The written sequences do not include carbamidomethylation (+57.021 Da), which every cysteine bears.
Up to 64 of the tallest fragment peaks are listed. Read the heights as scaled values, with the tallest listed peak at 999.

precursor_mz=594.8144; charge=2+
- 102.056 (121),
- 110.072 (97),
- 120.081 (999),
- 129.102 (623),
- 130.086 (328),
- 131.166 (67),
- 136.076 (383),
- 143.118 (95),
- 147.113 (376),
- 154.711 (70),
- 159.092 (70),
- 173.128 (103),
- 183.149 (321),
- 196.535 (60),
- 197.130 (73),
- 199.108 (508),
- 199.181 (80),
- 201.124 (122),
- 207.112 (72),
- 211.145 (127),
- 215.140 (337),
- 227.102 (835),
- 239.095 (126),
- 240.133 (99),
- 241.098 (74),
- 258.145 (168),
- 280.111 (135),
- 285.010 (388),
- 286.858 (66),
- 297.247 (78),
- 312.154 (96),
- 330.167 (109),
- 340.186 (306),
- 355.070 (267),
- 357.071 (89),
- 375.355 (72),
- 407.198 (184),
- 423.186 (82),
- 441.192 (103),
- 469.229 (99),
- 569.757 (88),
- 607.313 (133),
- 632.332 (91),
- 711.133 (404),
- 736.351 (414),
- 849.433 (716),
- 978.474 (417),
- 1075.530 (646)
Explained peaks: 147.113 y1 +K, 407.198 y3 +ME, 607.313 y5 +SL, 736.351 y6 +E, 849.433 y7 +L, 978.474 y8 +E, 1075.530 y9 +P, 211.145 b2 +LP, 340.186 b3 +E, 129.102 y1-18, 130.086 y1-17, 258.145 y2-18, 183.149 a2, 312.154 int(LES-18), 330.167 int(LES), 469.229 int(PELE), 102.056 immonium E
Sequence: LPELESLMEK
Confidence: 99%
Alternative assignments: none close
Bond coverage: 7 of 9
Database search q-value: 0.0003
Protein match: Heptaprenyl diphosphate synthase component II (TPE_1244, S6A8F5)
Residues: 14-23
Stretches of unproven order: S6-L7, M8-E9

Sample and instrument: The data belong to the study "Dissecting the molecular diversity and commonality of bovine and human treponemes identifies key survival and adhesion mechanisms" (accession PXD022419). Recorded for this sample: organism: Treponema pedis; material: cell pellet. Proteins were cut into peptides with trypsin. The spectra were recorded on Q Exactive.